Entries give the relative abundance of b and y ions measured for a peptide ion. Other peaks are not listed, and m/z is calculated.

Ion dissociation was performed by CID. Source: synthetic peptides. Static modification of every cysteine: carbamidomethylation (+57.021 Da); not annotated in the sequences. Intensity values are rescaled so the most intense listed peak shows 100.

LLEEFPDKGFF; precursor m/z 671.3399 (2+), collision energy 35
227.175 9 "b2"
313.155 8 "y2"
356.218 11 "b3"
370.176 1 "y3"
429.213 5 "y7++"
485.261 22 "b4"
493.735 2 "y8++"
498.271 5 "y4"
515.266 6 "b9++"
558.256 12 "y9++"
588.800 60 "b10++"
613.298 9 "y5"
614.798 13 "y10++"
632.329 43 "b5"
710.351 100 "y6"
729.382 3 "b6"
844.409 3 "b7"
857.419 35 "y7"
972.504 6 "b8"
986.462 18 "y8"
1029.525 12 "b9"
1115.504 23 "y9"
1176.594 48 "b10"

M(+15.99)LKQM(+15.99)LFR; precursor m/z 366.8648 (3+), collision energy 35
175.119 10 "y1"
322.187 40 "y2"
332.661 20 "b5++"
355.686 70 "y5++"
419.734 100 "y6++"
435.271 30 "y3"
476.276 50 "y7++"

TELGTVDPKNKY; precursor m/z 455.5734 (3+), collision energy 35
231.098 17 "b2"
325.187 40 "y5++"
344.182 3 "b3"
482.759 2 "y8++"
502.251 1 "b5"
511.269 15 "y9++"
567.811 100 "y10++"
632.333 2 "y11++"
649.367 2 "y5"
716.346 5 "b7"

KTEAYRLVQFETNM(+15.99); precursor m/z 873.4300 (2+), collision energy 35
280.096 8 "y2"
359.193 2 "b3"
381.144 22 "y3"
430.230 2 "b4"
510.186 7 "y4"
545.306 2 "b9++"
577.287 1 "y9++"
593.293 9 "b5"
618.840 6 "b10++"
657.255 31 "y5"
658.819 3 "y10++"
683.362 22 "b11++"
694.337 2 "y11++"
733.886 15 "b12++"
749.394 16 "b6"
758.859 1 "y12++"
785.313 29 "y6"
790.907 100 "b13++"
809.383 12 "y13++"
862.478 12 "b7"
884.382 3 "y7"
961.547 93 "b8"
997.466 4 "y8"
1089.605 76 "b9"
1153.567 9 "y9"
1236.674 45 "b10"
1316.630 6 "y10"
1365.716 48 "b11"
1387.667 7 "y11"
1466.764 10 "b12"
1516.710 5 "y12"
1580.807 3 "b13"
1617.758 5 "y13"

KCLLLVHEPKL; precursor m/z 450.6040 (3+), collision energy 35
132.102 6 "y1"
243.650 5 "y4++"
260.197 5 "y2"
289.133 3 "b2"
312.179 59 "y5++"
314.696 1 "b5++"
357.250 60 "y3"
361.713 12 "y6++"
364.230 2 "b6++"
402.217 5 "b3"
418.255 9 "y7++"
432.760 45 "b7++"
474.797 8 "y8++"
486.292 12 "y4"
497.281 83 "b8++"
515.301 14 "b4"
531.340 11 "y9++"
545.807 21 "b9++"
609.855 100 "b10++"
611.355 95 "y10++"
623.351 40 "y5"
628.385 36 "b5"
722.420 9 "y6"
727.453 33 "b6"
835.504 6 "y7"
864.512 3 "b7"
948.588 6 "y8"
993.555 12 "b8"
1090.608 2 "b9"

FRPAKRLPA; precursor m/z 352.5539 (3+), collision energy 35
187.108 39 "y2"
236.637 1 "b4++"
292.698 8 "y5++"
300.192 12 "y3"
304.177 33 "b2"
328.216 4 "y6++"
376.742 63 "y7++"
378.735 100 "b6++"
401.230 4 "b3"
435.277 45 "b7++"
454.793 30 "y8++"
456.293 43 "y4"
472.267 25 "b4"
483.803 9 "b8++"
584.388 18 "y5"
600.362 4 "b5"
655.425 5 "y6"
752.478 3 "y7"